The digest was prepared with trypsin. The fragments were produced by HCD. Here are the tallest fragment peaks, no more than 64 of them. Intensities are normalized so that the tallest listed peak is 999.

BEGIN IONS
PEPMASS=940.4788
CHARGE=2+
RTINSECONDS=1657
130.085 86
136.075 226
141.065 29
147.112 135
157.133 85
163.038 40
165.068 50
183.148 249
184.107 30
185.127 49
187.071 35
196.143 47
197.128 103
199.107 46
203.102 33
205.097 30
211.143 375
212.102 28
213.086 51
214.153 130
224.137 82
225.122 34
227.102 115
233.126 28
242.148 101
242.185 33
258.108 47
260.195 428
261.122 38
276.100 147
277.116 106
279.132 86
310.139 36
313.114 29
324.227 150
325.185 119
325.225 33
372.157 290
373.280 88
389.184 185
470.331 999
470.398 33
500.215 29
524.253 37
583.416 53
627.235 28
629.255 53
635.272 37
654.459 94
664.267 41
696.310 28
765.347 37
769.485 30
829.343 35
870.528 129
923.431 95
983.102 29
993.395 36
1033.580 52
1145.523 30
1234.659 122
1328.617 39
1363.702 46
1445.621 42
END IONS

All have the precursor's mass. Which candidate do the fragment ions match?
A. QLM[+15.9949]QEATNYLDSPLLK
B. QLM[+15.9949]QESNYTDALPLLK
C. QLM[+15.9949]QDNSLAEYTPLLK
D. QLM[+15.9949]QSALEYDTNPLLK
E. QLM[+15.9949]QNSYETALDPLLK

B, which is QLM[+15.9949]QESNYTDALPLLK.

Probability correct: 0.99
Labelled peaks: 147.11 [y1]; 260.20 [y2]; 373.28 [y3]; 470.33 [y4]; 583.42 [y5]; 654.46 [y6]; 769.49 [y7]; 870.53 [y8]; 1033.58 [y9]; 1234.66 [y11]; 1363.70 [y12]; 242.15 [b2]; 389.18 [b3]; 130.09 [y1-NH3]; 242.19 [y2-H2O]; 224.14 [b2-H2O]; 225.12 [b2-NH3]; 325.19 [b3-CH4SO]; 372.16 [b3-NH3]; 500.22 [b4-NH3]; 629.26 [b5-NH3]; 829.34 [b7-H2O]; 993.40 [b8-NH3]; 214.15 [a2]; 157.13 [AL-CO internal]; 183.15 [LP-CO internal]; 185.13 [AL internal]; 187.07 [DA internal]; 211.14 [LP internal]; 258.11 [QE internal]; 276.10 [M[+15.9949]Q internal]; 324.23 [LPL internal]; 136.08 [imm(Y)]